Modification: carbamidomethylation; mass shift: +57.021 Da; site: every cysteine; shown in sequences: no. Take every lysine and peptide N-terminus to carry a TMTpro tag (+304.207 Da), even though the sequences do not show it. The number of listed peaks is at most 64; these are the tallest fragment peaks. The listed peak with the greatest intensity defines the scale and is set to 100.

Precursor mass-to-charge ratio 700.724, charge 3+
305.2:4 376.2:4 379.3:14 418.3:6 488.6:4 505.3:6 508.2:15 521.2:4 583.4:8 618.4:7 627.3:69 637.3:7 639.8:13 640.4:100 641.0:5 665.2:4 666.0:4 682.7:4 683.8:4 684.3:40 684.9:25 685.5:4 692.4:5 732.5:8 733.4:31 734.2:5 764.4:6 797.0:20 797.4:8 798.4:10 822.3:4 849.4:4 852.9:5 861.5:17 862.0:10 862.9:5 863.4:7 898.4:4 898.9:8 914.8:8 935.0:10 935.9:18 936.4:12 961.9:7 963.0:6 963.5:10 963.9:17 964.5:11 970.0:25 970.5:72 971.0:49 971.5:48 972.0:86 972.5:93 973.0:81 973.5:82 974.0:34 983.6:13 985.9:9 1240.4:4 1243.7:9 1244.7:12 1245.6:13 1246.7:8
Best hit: AEIDKLNAEEGFR (confidence 0.90)
Calculated mass: 2099.1508 Da
Intensity explained: 25%
Cleavages seen: 10 of 12
From protein: Acireductone dioxygenase (mtnD, A0A291Q4U7)
Residues: 60-72
Species: Streptomyces formicae
Order taken from the database: N7-A8, G11-F12
Explained peaks: y2-NH3 at 305.2; b1 at 376.2; y3 at 379.3; b2 at 505.3; y4 at 508.2; b5++ at 583.4; b3 at 618.4; y5 at 637.3; b6++ at 640.4; y9++ at 684.3; b8++ at 732.5; b4 at 733.4; b4 13C at 734.2; b9++ at 797.0; y11++ at 798.4; y7 at 822.3; b10++ at 861.5; b12++ at 963.9

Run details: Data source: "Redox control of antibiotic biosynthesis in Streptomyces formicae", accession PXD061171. This one is from Streptomyces formicae. Conditions of this sample: material: whole-cell biomass; medium: SFM agar; time: 5 days growth. Enzyme used for proteolysis: trypsin. Fragmentation was carried out by CID, with Orbitrap Eclipse as the instrument. Fragment m/z values are accurate only to about 0.5.